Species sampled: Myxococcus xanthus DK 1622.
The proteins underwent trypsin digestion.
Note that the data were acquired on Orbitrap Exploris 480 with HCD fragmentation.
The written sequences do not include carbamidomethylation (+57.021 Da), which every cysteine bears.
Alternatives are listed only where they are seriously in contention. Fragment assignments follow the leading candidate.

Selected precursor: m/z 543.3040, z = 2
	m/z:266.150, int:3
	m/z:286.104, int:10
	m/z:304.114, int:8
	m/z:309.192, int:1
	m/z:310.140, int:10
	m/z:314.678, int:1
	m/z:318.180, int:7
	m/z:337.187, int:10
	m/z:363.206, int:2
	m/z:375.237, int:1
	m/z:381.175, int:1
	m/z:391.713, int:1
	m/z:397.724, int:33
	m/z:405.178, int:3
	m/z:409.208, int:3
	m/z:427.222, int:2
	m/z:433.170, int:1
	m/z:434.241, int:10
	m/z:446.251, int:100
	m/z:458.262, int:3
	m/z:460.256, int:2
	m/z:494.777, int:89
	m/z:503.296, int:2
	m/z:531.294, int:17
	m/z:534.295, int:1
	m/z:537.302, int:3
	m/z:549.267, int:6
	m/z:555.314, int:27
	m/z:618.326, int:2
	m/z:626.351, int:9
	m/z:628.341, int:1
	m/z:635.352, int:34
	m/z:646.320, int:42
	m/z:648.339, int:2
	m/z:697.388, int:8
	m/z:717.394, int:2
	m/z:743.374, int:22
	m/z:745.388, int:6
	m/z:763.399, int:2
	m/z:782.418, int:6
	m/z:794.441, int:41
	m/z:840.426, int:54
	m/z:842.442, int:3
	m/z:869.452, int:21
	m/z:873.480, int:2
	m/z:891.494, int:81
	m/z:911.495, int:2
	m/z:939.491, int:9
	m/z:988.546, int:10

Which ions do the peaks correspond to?
y4: 458.262
y5 +P: 555.314
y6 +A: 626.351
y7 +A: 697.388
y8 +P: 794.441
y8^2+: 397.724
y9 +P: 891.494
y9^2+: 446.251
y10 +P: 988.546
y10^2+: 494.777
b5: 460.256
b6 +A: 531.294
b7 +P: 628.341
b9 +PD: 840.426
b10 +V: 939.491
y5-H2O: 537.302
y9-H2O: 873.480
a6: 503.296
a10: 911.495
parent-H2O^2+: 534.295
internal-PPA: 266.150
internal-PPD: 310.140
internal-PPAA: 337.187
internal-PPPA: 363.206
internal-APPD: 381.175
internal-PPDV: 409.208
internal-PPPAA: 434.241
internal-PAAPPD: 549.267

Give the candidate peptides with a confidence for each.
PPPPAAPPDVK - confident, 99%

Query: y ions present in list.
y4, y5, y6, y7, y8, y9 and y10.

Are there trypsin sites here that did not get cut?
None present.